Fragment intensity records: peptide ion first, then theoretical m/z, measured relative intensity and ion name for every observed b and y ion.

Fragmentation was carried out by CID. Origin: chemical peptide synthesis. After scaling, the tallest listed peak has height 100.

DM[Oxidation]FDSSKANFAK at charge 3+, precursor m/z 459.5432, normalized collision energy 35
Peak: 147.113 / 1 y1
Peak: 183.113 / 1 y3 2+
Peak: 218.150 / 1 y2
Peak: 240.134 / 1 y4 2+
Peak: 263.070 / 8 b2
Peak: 275.653 / 1 y5 2+
Peak: 339.700 / 1 y6 2+
Peak: 365.218 / 1 y3
Peak: 383.216 / 2 y7 2+
Peak: 410.138 / 1 b3
Peak: 426.732 / 33 y8 2+
Peak: 479.261 / 1 y4
Peak: 484.246 / 11 y9 2+
Peak: 506.706 / 1 b9 2+
Peak: 525.165 / 2 b4
Peak: 550.298 / 3 y5
Peak: 557.780 / 100 y10 2+
Peak: 580.240 / 1 b10 2+
Peak: 612.197 / 1 b5
Peak: 615.758 / 1 b11 2+
Peak: 631.298 / 1 y11 2+
Peak: 678.393 / 1 y6
Peak: 699.229 / 1 b6
Peak: 765.425 / 1 y7
Peak: 827.324 / 1 b7
Peak: 852.457 / 1 y8
Peak: 898.361 / 1 b8
Peak: 1012.404 / 1 b9
Peak: 1159.472 / 1 b10

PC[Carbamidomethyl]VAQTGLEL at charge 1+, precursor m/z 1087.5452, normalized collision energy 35
Peak: 357.159 / 11 b3
Peak: 374.229 / 1 y3
Peak: 428.196 / 16 b4
Peak: 532.298 / 4 y5
Peak: 556.255 / 42 b5
Peak: 657.302 / 17 b6
Peak: 660.356 / 12 y6
Peak: 714.324 / 10 b7
Peak: 731.393 / 9 y7
Peak: 827.408 / 39 b8
Peak: 830.462 / 4 y8
Peak: 956.451 / 100 b9
Peak: 990.492 / 1 y9

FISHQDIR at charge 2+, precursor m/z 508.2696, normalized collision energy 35
Peak: 175.119 / 4 y1
Peak: 243.129 / 1 b4 2+
Peak: 261.160 / 3 b2
Peak: 288.203 / 98 y2
Peak: 334.677 / 2 y5 2+
Peak: 348.192 / 1 b3
Peak: 378.193 / 18 y6 2+
Peak: 403.230 / 2 y3
Peak: 421.214 / 1 b7 2+
Peak: 434.735 / 2 y7 2+
Peak: 485.251 / 4 b4
Peak: 531.289 / 5 y4
Peak: 613.309 / 1 b5
Peak: 668.347 / 4 y5
Peak: 728.336 / 100 b6
Peak: 755.379 / 26 y6
Peak: 841.420 / 2 b7
Peak: 868.464 / 1 y7

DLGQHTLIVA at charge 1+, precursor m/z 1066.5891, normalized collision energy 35
Peak: 302.207 / 1 y3
Peak: 414.198 / 1 b4
Peak: 415.292 / 1 y4
Peak: 516.339 / 1 y5
Peak: 551.257 / 4 b5
Peak: 652.305 / 9 b6
Peak: 653.398 / 4 y6
Peak: 765.389 / 28 b7
Peak: 781.457 / 1 y7
Peak: 838.478 / 2 y8
Peak: 878.473 / 92 b8
Peak: 951.562 / 10 y9
Peak: 977.541 / 100 b9

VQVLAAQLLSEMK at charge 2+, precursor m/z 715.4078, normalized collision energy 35
Peak: 228.134 / 15 b2
Peak: 278.153 / 11 y2
Peak: 327.203 / 20 b3
Peak: 360.702 / 1 y6 2+
Peak: 407.196 / 13 y3
Peak: 440.287 / 9 b4
Peak: 460.250 / 1 y8 2+
Peak: 494.228 / 100 y4
Peak: 511.324 / 15 b5
Peak: 552.310 / 1 y10 2+
Peak: 582.361 / 13 b6
Peak: 601.844 / 5 y11 2+
Peak: 607.312 / 21 y5
Peak: 665.874 / 3 y12 2+
Peak: 710.420 / 1 b7
Peak: 720.396 / 6 y6
Peak: 823.504 / 22 b8
Peak: 848.455 / 27 y7
Peak: 919.492 / 57 y8
Peak: 936.588 / 81 b9
Peak: 990.529 / 56 y9
Peak: 1023.620 / 16 b10
Peak: 1103.613 / 50 y10
Peak: 1152.662 / 8 b11
Peak: 1202.681 / 57 y11
Peak: 1283.703 / 24 b12
Peak: 1330.740 / 1 y12

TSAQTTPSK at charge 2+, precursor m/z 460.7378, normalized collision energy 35
Peak: 147.113 / 3 y1
Peak: 189.087 / 27 b2
Peak: 234.145 / 3 y2
Peak: 260.124 / 10 b3
Peak: 331.179 / 47 y6 2+
Peak: 331.198 / 47 y3
Peak: 388.183 / 18 b4
Peak: 410.214 / 10 y8 2+
Peak: 432.245 / 50 y4
Peak: 489.230 / 8 b5
Peak: 533.293 / 57 y5
Peak: 590.278 / 9 b6
Peak: 661.352 / 44 y6
Peak: 732.389 / 100 y7
Peak: 774.363 / 2 b8
Peak: 819.421 / 2 y8

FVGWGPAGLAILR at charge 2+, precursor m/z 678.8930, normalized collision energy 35
Peak: 247.144 / 8 b2
Peak: 288.203 / 6 y2
Peak: 304.166 / 5 b3
Peak: 357.237 / 1 y7 2+
Peak: 401.287 / 10 y3
Peak: 405.763 / 4 y8 2+
Peak: 434.274 / 7 y9 2+
Peak: 472.324 / 13 y4
Peak: 490.245 / 19 b4
Peak: 527.314 / 13 y10 2+
Peak: 547.266 / 27 b5
Peak: 555.825 / 50 y11 2+
Peak: 585.408 / 6 y5
Peak: 605.359 / 11 y12 2+
Peak: 642.430 / 22 y6
Peak: 644.319 / 5 b6
Peak: 713.467 / 3 y7
Peak: 715.356 / 3 b7
Peak: 772.378 / 2 b8
Peak: 810.520 / 55 y8
Peak: 867.541 / 100 y9
Peak: 885.462 / 7 b9
Peak: 956.499 / 5 b10
Peak: 1053.620 / 10 y10
Peak: 1069.583 / 7 b11
Peak: 1110.642 / 34 y11
Peak: 1182.667 / 7 b12
Peak: 1209.710 / 5 y12